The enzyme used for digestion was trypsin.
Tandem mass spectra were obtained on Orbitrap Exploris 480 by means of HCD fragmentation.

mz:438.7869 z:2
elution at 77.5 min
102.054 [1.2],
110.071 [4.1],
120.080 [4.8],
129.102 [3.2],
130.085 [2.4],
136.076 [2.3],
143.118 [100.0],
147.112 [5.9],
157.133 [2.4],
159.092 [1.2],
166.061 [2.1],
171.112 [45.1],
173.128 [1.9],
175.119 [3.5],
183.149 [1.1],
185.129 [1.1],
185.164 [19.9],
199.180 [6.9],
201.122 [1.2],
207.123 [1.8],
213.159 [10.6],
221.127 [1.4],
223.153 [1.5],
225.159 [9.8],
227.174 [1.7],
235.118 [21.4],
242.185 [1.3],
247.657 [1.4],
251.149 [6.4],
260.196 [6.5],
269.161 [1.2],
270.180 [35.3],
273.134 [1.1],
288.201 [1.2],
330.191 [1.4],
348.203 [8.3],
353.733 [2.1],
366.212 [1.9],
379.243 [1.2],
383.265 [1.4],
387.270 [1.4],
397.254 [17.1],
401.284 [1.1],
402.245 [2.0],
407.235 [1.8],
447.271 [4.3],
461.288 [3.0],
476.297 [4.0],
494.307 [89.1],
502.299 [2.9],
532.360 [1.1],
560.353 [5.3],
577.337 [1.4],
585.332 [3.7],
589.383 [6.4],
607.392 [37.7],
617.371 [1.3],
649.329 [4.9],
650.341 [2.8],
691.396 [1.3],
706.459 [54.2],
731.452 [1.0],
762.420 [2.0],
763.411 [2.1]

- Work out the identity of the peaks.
  a(2) 143.118 | y(4) 494.307 | y(6) 706.459 | b(2) 171.112 | y(5) 607.392 | b(3) 270.180 | internal PH 235.118 | internal LV-CO 185.164 | y(3) 397.254 | internal LV 213.159 | internal LPH 348.203 | y(2) 260.196 | a(6) 589.383 | internal HL 251.149 | y(1) 147.112 | internal VLPH 447.271 | immonium H 110.071 | y(4)-H2O 476.297 | y(1)-H2O 129.102 | internal LPHL 461.288 | y(1)-NH3 130.085 | y(6)^2 353.733 | internal PH-CO 207.123 | internal HL-CO 223.153 | y(4)^2 247.657 | b(4) 383.265 | a(3) 242.185 | b(6) 617.371 | y(3)-H2O 379.243

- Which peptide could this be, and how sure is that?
  GLVLPHLK 0.99

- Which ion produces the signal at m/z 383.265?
  m/z: 383.265 | Ion: b(4) | Description: the first 4 residues (GLVL), charge 1+

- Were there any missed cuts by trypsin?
  Count: 0.

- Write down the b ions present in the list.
  b2, b3, b4 and b6.

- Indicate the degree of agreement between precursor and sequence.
  Theoretical m/z = 438.7869, thus error = 0.0 ppm.